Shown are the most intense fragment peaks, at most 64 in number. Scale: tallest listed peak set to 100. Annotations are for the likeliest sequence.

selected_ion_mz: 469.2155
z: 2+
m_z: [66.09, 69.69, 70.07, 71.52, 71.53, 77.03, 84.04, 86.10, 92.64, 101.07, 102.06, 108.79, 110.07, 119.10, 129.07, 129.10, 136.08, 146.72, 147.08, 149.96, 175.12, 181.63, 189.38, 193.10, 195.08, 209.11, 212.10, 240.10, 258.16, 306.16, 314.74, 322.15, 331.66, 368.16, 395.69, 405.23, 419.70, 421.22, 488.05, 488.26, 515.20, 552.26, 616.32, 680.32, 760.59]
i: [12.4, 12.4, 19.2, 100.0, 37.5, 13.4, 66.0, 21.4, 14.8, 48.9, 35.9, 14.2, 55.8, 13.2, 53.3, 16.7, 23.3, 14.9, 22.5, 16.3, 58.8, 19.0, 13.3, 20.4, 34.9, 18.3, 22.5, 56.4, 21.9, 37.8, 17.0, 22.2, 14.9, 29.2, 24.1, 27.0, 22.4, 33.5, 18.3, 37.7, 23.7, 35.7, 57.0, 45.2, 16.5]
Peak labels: 84.04: E-H2O immonium, 101.07: Q immonium, 102.06: a1, 175.12: y1, 240.10: b2-H2O, 306.16: y2, 368.16: b3-H2O, 405.23: y3, 488.26: y4-CH4SO, 515.20: b4-H2O, 552.26: y4, 616.32: y5-CH4SO, 680.32: y5
Rank 1: EQQM(ox)VMR (75%) / EQQMVM(ox)R (25%)

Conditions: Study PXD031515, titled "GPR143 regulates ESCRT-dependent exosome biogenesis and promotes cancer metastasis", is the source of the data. The sample comes from Homo sapiens. Acquisition instrument: Q Exactive.